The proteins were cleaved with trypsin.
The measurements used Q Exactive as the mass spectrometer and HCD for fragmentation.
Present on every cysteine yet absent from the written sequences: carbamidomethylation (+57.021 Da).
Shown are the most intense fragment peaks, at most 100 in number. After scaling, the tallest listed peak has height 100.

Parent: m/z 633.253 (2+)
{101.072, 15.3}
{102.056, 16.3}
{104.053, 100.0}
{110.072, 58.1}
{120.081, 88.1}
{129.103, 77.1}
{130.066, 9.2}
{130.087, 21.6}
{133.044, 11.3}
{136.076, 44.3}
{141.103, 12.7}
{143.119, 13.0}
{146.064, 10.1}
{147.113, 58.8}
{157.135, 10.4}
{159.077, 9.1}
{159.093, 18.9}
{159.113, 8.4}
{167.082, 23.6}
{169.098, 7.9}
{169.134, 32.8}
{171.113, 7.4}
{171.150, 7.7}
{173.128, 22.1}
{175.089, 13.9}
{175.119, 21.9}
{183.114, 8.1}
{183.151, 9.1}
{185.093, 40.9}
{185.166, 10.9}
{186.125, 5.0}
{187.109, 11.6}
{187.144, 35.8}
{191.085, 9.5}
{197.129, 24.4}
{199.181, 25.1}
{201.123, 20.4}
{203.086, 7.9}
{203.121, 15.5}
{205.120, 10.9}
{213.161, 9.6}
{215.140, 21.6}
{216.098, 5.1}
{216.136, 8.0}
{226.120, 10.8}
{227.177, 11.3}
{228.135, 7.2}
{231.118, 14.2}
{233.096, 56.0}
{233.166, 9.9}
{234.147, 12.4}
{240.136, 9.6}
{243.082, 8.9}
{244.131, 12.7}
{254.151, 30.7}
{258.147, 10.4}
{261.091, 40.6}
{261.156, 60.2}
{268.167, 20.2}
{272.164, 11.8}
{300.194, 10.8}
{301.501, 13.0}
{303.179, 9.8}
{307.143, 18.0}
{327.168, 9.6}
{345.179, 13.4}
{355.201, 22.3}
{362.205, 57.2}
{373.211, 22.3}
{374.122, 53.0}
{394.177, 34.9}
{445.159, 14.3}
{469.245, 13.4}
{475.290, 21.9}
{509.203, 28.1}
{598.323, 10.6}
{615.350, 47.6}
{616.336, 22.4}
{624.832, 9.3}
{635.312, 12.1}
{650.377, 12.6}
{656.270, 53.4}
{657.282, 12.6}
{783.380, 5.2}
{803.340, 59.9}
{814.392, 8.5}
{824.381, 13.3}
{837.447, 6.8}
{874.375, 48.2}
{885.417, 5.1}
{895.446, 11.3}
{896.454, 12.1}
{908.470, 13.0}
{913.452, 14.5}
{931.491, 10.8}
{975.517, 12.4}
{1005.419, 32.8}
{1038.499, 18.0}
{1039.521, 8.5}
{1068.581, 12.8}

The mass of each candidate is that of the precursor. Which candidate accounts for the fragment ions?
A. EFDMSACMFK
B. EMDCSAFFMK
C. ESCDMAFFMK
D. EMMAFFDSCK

Answer: D
Number of matched b and y ions: 2 for A, 3 for B, 1 for C and 9 for D.

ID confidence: 99%
Fragment ions:
104.05: imm. M
120.08: imm. F
129.10: y1-H2O
803.34: y6
147.11: y1
233.10: a2
656.27: y5
374.12: b3-H2O
874.38: y7
261.09: b2
394.18: y3
1005.42: y8
509.20: y4
130.09: y1-NH3
307.14: y2
102.06: a1
445.16: b4-H2O
133.04: imm. C(cam)
243.08: b2-H2O